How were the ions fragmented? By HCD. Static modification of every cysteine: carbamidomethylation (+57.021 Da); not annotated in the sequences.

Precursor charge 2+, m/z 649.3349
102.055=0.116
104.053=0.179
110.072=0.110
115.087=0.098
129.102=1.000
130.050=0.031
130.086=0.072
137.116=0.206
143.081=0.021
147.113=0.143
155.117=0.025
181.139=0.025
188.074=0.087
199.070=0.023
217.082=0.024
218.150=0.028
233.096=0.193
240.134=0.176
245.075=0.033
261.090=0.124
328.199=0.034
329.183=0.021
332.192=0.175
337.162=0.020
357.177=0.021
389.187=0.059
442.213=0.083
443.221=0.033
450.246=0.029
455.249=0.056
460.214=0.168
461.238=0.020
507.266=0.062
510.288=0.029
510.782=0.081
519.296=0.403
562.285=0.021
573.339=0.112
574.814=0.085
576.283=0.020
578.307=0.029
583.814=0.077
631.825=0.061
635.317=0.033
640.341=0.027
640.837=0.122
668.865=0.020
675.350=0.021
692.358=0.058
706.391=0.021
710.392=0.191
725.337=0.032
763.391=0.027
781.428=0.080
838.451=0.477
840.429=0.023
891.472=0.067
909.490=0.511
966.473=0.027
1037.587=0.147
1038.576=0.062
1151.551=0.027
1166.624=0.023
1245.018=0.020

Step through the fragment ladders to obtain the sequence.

The precursor ion at m/z 649.3349 carries charge 2+, so its neutral mass is 1296.655 Da.

We read the y series from the C-terminus, starting from water plus a proton (19.018):
y1 147.113: +128.095 = K
y2 218.150: +71.037 = A
y? 332.192: +114.042 = tentatively N, or G + G
y? 573.339: +241.147 = a gap consistent with L/I + Q
y? 710.392: +137.053 = H
y? 781.428: +71.036 = A
y? 838.451: +57.023 = G
y? 909.490: +71.039 = A
y? 1037.587: +128.097 = K
y? 1166.624: +129.037 = E
From the last y ion to the whole peptide (MH+): 131.04 = M

b ladder, read from the N-terminal end, beginning with a proton (1.007):
b2 261.090: +260.083 = a gap consistent with E + M
b3 389.187: +128.097 = K
b4 460.214: +71.027 = A
b? 725.337: +265.123 = a gap consistent with H + Q
b? 966.473: +241.136 = a gap consistent with L/I + Q
b? 1151.551: +185.078 = a gap consistent with A + N, or G + Q
Remainder from the last b ion to MH+ minus water: 128.10 = K

The steps fix MEKAGAH(241.136 Da)(114.042 Da)AK, where a mass stands for residues that they leave open.

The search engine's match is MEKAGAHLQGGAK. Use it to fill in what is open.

LQ accounts for the 241.136 gap (calc. 241.143).
GG accounts for the 114.042 gap (calc. 114.043).
Whole peptide: calculated 1296.661 Da, measured 1296.655.

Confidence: 90%
Fragment matches: 147.113 y1 +K, 218.150 y2 +A, 332.192 y4 +GG, 573.339 y6 +LQ, 710.392 y7 +H, 781.428 y8 +A, 838.451 y9 +G, 909.490 y10 +A, 455.249 y10++, 1037.587 y11 +K, 519.296 y11++, 1166.624 y12 +E, 583.814 y12++, 261.090 b2 +ME, 389.187 b3 +K, 460.214 b4 +A, 725.337 b7 +GAH, 966.473 b9 +LQ, 1151.551 b12 +GGA, 576.283 b12++, 129.102 y1-H2O, 130.086 y1-NH3, 443.221 y5-NH3, 510.782 y11-NH3++, 574.814 y12-H2O++, 442.213 b4-H2O, 233.096 a2, 640.341 parent-H2O++, 328.199 int. KAGA, 329.183 int. EKA, 337.162 int. AGAH, 450.246 int. AHLQ, 102.055 immonium E, 104.053 immonium M, 110.072 immonium H